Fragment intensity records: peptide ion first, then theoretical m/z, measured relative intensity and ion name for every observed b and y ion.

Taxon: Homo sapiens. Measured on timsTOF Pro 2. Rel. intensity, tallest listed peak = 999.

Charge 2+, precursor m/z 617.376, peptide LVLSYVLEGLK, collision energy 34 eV
{317.218, 695} = y3
{446.261, 448} = y4
{559.345, 999} = y5
{658.413, 314} = y6
{821.477, 463} = y7
{908.509, 489} = y8
{974.556, 376} = b9
{1021.593, 448} = y9

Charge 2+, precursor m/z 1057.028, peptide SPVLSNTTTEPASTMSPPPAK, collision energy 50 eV
{397.245, 536} = b4
{484.277, 856} = b5
{509.308, 640} = y5
{598.320, 999} = b6
{699.367, 196} = b7
{800.415, 548} = b8
{915.460, 392} = y9
{1030.505, 438} = b10
{1083.550, 353} = y11
{1313.641, 849} = y13

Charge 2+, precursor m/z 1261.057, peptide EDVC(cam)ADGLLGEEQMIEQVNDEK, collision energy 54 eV
{504.176, 999} = b4
{505.225, 823} = y4
{575.213, 628} = b5
{604.294, 396} = y5
{690.240, 722} = b6
{732.352, 440} = y6
{747.261, 509} = b7
{860.345, 710} = b8
{861.395, 452} = y7
{973.430, 578} = b9
{1030.451, 584} = b10
{1159.494, 245} = b11
{1233.578, 427} = y10
{1362.621, 446} = y11
{1491.663, 515} = y12

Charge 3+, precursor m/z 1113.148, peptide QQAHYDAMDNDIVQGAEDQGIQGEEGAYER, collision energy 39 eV
{304.162, 558} = y2
{538.262, 785} = y4
{645.246, 923} = b11(2+)
{701.788, 641} = b12(2+)
{724.326, 427} = y6
{843.862, 958} = b15(2+)
{853.369, 400} = y7
{854.874, 937} = y16(2+)
{910.390, 813} = y8
{943.902, 462} = b17(2+)
{945.388, 538} = b8
{1038.449, 441} = y9
{1082.493, 661} = y20(2+)
{1093.956, 999} = b20(2+)
{1208.554, 400} = y11
{1336.613, 455} = y12

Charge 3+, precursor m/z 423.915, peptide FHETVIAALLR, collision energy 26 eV
{285.135, 339} = b2
{288.203, 273} = y2
{401.287, 577} = y3
{414.177, 360} = b3
{472.324, 567} = y4
{515.225, 304} = b4
{543.361, 999} = y5
{614.293, 180} = b5
{656.445, 353} = y6
{727.377, 197} = b6

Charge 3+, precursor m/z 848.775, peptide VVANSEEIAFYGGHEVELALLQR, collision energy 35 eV
{303.178, 491} = y2
{384.224, 449} = b4
{529.346, 412} = y4
{600.299, 159} = b6
{661.365, 766} = y12(2+)
{713.467, 608} = y6
{729.341, 307} = b7
{816.431, 534} = y14(2+)
{842.425, 867} = b8
{851.949, 724} = y15(2+)
{908.491, 571} = y16(2+)
{973.013, 491} = y17(2+)
{1037.534, 502} = y18(2+)
{1138.071, 322} = y20(2+)
{1173.590, 999} = y21(2+)

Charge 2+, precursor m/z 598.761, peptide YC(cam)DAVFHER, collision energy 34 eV
{324.101, 226} = b2
{439.128, 529} = b3
{441.220, 869} = y3
{510.165, 290} = b4
{588.289, 999} = y4
{609.234, 298} = b5
{687.357, 317} = y5
{758.394, 957} = y6
{873.421, 975} = y7
{1022.404, 258} = b8
{1033.452, 480} = y8

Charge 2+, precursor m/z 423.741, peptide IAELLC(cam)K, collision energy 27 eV
{307.143, 999} = y2
{314.171, 239} = b3
{420.228, 749} = y3
{427.255, 147} = b4
{533.312, 361} = y4
{662.354, 297} = y5
{733.391, 491} = y6

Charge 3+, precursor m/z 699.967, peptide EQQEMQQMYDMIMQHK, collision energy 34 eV
{258.108, 999} = b2
{284.172, 642} = y2
{515.210, 333} = b4
{543.271, 627} = y4
{598.767, 341} = y9(2+)
{646.250, 215} = b5
{656.355, 157} = y5
{726.825, 78} = y11(2+)
{787.395, 270} = y6
{792.346, 423} = y12(2+)
{856.867, 270} = y13(2+)
{902.367, 482} = b7
{902.422, 623} = y7
{1065.486, 94} = y8
{1196.526, 325} = y9
{1324.585, 411} = y10

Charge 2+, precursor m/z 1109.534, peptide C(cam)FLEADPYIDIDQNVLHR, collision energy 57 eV
{308.106, 398} = b2
{312.178, 999} = y2
{421.190, 184} = b3
{524.330, 864} = y4
{550.233, 582} = b4
{736.297, 331} = b6
{766.432, 760} = y6
{881.459, 723} = y7
{994.543, 325} = y8
{1109.570, 239} = y9
{1482.770, 227} = y12
{1597.797, 484} = y13

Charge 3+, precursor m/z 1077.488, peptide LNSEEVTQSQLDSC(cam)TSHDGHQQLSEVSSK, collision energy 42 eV
{657.818, 688} = y12(2+)
{672.320, 482} = b6
{749.404, 815} = y7
{901.426, 263} = b8
{1122.003, 399} = y20(2+)
{1142.580, 267} = y10
{1165.519, 263} = y21(2+)
{1280.072, 999} = y23(2+)

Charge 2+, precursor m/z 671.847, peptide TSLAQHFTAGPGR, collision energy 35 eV
{302.171, 156} = b3
{329.193, 500} = y3
{386.215, 999} = y4
{457.252, 705} = y5
{501.267, 718} = b5
{558.299, 256} = y6
{638.326, 731} = b6
{705.368, 743} = y7
{842.427, 450} = y8
{886.442, 543} = b8
{957.479, 562} = b9
{970.485, 343} = y9
{1041.522, 319} = y10
{1111.553, 450} = b11

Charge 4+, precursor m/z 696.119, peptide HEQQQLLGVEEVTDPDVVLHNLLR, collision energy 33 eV
{382.688, 772} = b6(2+)
{383.240, 445} = y6(2+)
{395.167, 814} = b3
{523.226, 378} = b4
{588.348, 923} = y10(2+)
{651.285, 881} = b5
{652.389, 462} = y5
{696.386, 562} = y12(2+)
{745.920, 865} = y13(2+)
{764.369, 814} = b6
{864.541, 579} = y7
{877.453, 596} = b7
{924.497, 999} = y16(2+)
{934.474, 344} = b8
{963.610, 680} = y8
{1033.542, 428} = b9
{1162.585, 403} = b10
{1175.690, 554} = y10